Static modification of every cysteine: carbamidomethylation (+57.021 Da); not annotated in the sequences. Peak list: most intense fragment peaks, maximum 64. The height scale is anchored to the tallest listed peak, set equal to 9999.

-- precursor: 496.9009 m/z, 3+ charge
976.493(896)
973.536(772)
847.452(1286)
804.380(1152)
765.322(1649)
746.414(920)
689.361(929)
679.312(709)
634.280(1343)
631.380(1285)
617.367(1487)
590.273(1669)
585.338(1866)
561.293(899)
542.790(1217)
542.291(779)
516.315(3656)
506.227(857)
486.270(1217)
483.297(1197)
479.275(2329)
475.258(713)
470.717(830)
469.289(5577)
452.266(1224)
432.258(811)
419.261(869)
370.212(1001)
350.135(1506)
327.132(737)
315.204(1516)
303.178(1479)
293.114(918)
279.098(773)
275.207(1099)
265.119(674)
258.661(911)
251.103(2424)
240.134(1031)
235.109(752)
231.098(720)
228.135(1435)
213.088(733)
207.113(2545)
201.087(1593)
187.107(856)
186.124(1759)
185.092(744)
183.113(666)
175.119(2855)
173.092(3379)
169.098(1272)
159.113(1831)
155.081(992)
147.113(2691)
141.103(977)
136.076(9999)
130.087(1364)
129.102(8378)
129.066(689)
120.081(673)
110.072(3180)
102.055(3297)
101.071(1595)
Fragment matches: y1 (147.113), y2 (275.207), y4 (419.261), y5 (516.315), y5++ (258.661), y6 (617.367), y7 (746.414), y8 (847.452), y9 (976.493), b2 (235.109), b3 (350.135), y1-H2O (129.102), y1-NH3 (130.087), y3-NH3 (315.204), a2 (207.113), int PSGK (370.212), imm(E) (102.055), imm(Y) (136.076)
Suggested sequence: YADYETETPSGKK (99%)
Elemental formula: C65H97N15O25
Monoisotopic mass: 1487.6780 Da
Precursor error: +1.9 ppm
Matched intensity: 41%
Bonds covered: 10 of 12
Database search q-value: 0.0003

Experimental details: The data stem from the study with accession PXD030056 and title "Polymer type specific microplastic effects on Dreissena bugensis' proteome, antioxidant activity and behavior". Organism: Dreissena rostriformis bugensis. Sample details: material: digestive gland. The sample was digested using trypsin. The measurements were made on Q Exactive HF-X.